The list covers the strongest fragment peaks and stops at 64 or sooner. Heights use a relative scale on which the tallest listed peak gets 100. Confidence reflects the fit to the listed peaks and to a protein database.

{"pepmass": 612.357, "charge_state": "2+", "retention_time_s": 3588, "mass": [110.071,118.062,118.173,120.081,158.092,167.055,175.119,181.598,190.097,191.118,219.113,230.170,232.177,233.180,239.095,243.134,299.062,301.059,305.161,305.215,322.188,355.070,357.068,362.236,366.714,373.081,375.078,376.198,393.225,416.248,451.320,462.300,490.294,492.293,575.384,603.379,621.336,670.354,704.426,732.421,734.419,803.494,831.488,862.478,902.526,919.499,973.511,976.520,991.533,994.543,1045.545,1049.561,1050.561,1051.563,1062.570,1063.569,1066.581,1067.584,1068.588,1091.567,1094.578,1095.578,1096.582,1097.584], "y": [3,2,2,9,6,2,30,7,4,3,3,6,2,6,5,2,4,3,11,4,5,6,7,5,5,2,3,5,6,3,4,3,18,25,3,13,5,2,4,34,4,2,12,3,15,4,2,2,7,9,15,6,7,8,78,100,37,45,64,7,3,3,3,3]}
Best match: [+304.2071]-GQIEVAFR - 0.99
Modified residues: a TMTpro tag on the N-terminus; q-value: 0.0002; Protein match: Histidine ammonia-lyase (Hal, P35492); Protein positions: 360-367; Species: Mus musculus
Peak annotations: 120.081 is F immonium, 158.092 is y1-NH3+, 175.119 is y1+, 305.161 is y2-NH3+, 305.215 is cleaved tag, 322.188 is y2+, 362.236 is b1+, 376.198 is y3-NH3+, 393.225 is y3+, 462.300 is a2+, 490.294 is b2+, 492.293 is y4+, 575.384 is a3+, 603.379 is b3+, 621.336 is y5+, 704.426 is a4+, 732.421 is b4+, 734.419 is y6+, 803.494 is a5+, 831.488 is b5+, 862.478 is y7+, 902.526 is b6+

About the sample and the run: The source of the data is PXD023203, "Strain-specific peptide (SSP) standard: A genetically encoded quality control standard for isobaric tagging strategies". Sample: Mus musculus. Sample details: material: liver; mixed channels: liver from 8 mouse strains (129S1/SvImJ, A/J, C57BL/6J, CAST/EiJ, NOD/ShiLtJ, NZO/HlLtJ, PWK/PhJ, WSB/EiJ). Proteins were digested with trypsin. The measurements used Orbitrap Eclipse as the mass spectrometer and HCD for fragmentation.